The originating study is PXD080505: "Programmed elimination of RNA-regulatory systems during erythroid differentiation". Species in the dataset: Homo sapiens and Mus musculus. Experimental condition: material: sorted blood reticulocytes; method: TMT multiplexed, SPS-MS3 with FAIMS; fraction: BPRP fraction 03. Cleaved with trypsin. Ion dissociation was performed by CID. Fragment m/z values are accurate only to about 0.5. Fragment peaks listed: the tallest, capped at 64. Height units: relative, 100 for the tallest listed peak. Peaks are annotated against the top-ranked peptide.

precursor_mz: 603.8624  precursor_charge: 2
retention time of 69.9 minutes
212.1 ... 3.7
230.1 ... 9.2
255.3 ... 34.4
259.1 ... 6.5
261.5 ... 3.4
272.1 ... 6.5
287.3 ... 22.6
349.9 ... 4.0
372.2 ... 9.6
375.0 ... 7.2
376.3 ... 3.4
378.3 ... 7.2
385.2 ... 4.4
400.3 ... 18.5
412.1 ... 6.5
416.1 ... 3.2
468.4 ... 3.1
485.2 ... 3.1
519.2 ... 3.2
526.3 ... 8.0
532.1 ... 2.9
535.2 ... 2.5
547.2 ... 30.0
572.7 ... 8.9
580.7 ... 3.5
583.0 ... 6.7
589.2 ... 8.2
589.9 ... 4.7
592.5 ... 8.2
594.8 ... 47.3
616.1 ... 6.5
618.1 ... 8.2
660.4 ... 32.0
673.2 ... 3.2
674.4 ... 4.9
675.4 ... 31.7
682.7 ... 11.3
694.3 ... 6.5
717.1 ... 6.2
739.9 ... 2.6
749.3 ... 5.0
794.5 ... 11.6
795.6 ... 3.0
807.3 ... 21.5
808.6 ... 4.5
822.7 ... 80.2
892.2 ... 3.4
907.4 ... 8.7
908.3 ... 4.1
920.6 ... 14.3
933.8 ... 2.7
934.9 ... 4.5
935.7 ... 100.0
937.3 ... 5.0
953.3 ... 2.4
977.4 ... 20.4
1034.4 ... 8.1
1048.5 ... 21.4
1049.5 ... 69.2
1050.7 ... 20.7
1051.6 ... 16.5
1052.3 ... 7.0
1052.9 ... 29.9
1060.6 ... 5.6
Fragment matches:
- b(7), 935.7
- b(6), 822.7
- parent-H2O(2+), 594.8
- y(6), 660.4
- b(5), 675.4
- b(3), 547.2
- b(1), 287.3
- y(7), 807.3
- b(2), 400.3
- y(8), 920.6
- a(6), 794.5
- a(2), 372.2
- y(5), 589.2
- a(1), 259.1
- y(2), 272.1
- y(3), 385.2
Suggested sequence: (+229.16)-GLFAGFLPR, probability 99%
Modifications: a TMT 6/10/11-plex tag on the N-terminus; Molecular formula: C56[13C]4H92N13[15N]O12; Calculated monoisotopic mass: 1205.7124 Da; Mass error: -1.8 ppm; Backbone bonds with an ion: 7 of 8; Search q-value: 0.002; Order not shown by the fragments: P8-R9